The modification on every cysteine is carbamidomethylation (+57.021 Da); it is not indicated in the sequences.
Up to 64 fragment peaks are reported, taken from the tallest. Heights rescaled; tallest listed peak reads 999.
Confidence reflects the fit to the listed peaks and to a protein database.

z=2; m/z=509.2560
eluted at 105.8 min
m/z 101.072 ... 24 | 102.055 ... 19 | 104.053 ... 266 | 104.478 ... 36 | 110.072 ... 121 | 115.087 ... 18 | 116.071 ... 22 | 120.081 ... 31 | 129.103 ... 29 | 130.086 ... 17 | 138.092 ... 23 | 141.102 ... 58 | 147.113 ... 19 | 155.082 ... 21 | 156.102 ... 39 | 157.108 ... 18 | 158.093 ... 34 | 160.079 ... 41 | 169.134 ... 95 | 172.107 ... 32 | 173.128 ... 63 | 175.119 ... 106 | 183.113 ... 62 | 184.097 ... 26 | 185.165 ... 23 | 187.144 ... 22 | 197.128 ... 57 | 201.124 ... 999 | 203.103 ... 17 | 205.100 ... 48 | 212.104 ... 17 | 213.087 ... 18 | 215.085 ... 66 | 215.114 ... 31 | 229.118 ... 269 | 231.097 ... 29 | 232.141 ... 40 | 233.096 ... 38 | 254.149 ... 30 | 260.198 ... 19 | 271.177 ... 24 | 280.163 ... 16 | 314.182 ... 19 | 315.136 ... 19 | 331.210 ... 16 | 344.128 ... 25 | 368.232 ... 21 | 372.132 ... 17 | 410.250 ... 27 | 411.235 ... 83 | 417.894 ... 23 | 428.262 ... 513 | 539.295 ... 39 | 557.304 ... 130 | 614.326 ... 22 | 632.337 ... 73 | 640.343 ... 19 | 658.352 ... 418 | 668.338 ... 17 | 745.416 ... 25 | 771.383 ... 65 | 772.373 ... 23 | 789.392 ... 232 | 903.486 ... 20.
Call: DLMTEPVGR (0.99)
Molecular formula: C42H72N12O15S
Monoisotopic mass: 1016.4961 Da
Precursor mass error: +1.3 ppm
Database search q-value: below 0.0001
Peak assignments: [(201.124, "a2"), (428.262, "y4"), (658.352, "y6"), (229.118, "b2"), (104.053, "imm. M"), (789.392, "y7"), (557.304, "y5"), (175.119, "y1"), (169.134, "internal PV-28"), (411.235, "y4-17"), (215.085, "internal MT-18"), (771.383, "y7-18"), (197.128, "internal PV"), (205.100, "internal MT-28"), (232.141, "y2"), (539.295, "y5-18"), (233.096, "internal MT"), (158.093, "y1-17"), (215.114, "y2-17"), (254.149, "internal PVG"), (231.097, "internal TE"), (410.250, "y4-18"), (772.373, "y7-17"), (640.343, "y6-18"), (314.182, "y3-17"), (102.055, "imm. E"), (157.108, "y1-18"), (213.087, "internal TE-18"), (203.103, "internal TE-28"), (331.210, "y3")]

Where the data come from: The sample analysed here came from Bordetella bronchiseptica. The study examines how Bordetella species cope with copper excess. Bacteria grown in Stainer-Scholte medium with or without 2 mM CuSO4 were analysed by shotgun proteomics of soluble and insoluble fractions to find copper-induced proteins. The sample: material: cells; medium: Stainer-Scholte medium. Cleavage enzyme: trypsin. Spectra were acquired on Q Exactive.